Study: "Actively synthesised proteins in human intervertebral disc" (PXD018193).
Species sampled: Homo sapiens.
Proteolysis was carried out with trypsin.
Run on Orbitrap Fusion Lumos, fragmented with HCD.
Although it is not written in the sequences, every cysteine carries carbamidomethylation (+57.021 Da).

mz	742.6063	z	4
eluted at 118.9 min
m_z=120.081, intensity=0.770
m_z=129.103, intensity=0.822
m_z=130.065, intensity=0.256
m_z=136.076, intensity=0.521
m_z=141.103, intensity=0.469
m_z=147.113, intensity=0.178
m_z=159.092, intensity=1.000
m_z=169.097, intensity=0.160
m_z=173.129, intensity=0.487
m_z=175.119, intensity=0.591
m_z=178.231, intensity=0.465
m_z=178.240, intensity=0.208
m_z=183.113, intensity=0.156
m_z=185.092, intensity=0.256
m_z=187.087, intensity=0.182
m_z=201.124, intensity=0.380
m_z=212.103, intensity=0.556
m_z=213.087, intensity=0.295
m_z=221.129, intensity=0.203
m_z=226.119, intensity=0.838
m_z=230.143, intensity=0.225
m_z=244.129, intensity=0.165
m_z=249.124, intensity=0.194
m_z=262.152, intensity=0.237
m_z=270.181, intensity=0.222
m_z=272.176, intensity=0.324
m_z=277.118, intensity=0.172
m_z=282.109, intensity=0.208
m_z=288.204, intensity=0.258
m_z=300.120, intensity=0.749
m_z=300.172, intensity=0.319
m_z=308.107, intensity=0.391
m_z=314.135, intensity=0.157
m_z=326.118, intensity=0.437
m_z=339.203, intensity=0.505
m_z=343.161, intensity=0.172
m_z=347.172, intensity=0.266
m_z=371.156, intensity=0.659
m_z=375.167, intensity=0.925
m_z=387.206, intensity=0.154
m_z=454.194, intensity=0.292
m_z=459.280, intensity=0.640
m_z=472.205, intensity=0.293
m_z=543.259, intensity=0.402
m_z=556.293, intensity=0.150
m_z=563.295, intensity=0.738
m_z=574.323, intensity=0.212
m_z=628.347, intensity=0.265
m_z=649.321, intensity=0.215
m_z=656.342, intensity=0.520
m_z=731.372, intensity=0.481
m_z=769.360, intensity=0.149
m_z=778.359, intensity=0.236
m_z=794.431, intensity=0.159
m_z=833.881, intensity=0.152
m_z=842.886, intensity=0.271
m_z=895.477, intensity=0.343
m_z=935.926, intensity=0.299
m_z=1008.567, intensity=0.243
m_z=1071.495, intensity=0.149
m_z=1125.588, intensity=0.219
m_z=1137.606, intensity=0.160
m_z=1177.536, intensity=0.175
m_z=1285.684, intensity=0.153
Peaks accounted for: 175.119 is y1 +R, 459.280 is y3 +QR, 230.143 is y3^2, 1125.588 is y8, 563.295 is y8^2, 649.321 is y10^2 +GD, 778.359 is y12^2 +EE, 842.886 is y13^2 +E, 935.926 is y14^2 +W, 1071.495 is y17^2 +TGL, 1177.536 is y19^2 +PD, 300.172 is b2 +LW, 387.206 is b3 +S, 556.293 is y4-H2O, 769.360 is y12-H2O^2, 833.881 is y13-H2O^2, 272.176 is a2, 314.135 is internal-PDT, 371.156 is internal-PDTG, 120.081 is imm. F, 159.092 is imm. W
Hits:
1. LWSLNPDTGLWEEEGDFKFEN[+0.9840]QRR 85%
2. something unlisted 15%
Mods: deamidation on N21; Monoisotopic mass: 2966.3835 Da; Protein: Cartilage intermediate layer protein 1 (CILP, O75339); Protein positions: 698-721; Organism: Homo sapiens; Residues whose order the peaks leave open: L1-W2, L4-N5, P6-D7, T8-L10, G15-D16, F17-N21, Q22-R23